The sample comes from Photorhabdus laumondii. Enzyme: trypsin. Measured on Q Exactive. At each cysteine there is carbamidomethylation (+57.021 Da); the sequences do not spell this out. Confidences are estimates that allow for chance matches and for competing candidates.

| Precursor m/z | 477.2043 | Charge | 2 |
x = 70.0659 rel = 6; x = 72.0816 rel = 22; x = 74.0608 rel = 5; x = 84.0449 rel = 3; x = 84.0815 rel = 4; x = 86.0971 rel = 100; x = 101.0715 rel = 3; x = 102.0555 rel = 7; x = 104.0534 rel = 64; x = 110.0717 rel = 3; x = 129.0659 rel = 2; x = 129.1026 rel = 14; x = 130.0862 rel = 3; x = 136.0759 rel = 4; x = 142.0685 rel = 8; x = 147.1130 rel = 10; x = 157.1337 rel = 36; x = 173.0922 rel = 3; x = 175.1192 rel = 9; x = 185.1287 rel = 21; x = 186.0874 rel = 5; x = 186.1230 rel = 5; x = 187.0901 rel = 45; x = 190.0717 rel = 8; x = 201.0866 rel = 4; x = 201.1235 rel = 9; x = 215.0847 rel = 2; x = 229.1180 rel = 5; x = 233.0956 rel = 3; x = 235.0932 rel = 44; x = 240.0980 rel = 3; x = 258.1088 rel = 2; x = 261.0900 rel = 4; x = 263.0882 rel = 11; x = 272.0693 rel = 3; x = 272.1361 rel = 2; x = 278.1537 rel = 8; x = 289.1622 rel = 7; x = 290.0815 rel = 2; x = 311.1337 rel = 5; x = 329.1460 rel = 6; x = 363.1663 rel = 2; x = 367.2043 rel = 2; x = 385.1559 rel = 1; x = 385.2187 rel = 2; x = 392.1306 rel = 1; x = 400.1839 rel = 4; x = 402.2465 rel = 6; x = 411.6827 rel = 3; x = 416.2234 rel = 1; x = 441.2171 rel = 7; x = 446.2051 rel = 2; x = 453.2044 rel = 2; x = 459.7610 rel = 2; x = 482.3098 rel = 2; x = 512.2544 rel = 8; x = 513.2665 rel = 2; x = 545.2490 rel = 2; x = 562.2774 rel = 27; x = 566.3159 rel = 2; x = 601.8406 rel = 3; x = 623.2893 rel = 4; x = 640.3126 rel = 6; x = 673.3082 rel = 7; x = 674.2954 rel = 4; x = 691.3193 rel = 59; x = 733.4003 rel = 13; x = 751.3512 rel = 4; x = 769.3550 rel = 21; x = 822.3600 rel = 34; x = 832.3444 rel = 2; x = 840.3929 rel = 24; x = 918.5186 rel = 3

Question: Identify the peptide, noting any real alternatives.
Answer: MMECLNR (99%)

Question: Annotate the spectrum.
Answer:
86.0971: immonium L/I
104.0534: immonium M
691.3193: y5+
235.0932: a2+
822.3600: y6+
562.2774: y4+
263.0882: b2+
175.1192: y1+
102.0555: immonium E
673.3082: y5-H2O+
289.1622: y2+
402.2465: y3+
261.0900: int(ME)
674.2954: y5-NH3+
272.0693: int(EC-H2O)
84.0449: immonium E-H2O
411.6827: y6++
233.0956: int(ME-CO)
272.1361: y2-NH3+
385.2187: y3-NH3+
290.0815: int(EC)
545.2490: y4-NH3+
392.1306: b3+

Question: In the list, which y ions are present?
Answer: y1, y2, y3, y4, y5 and y6.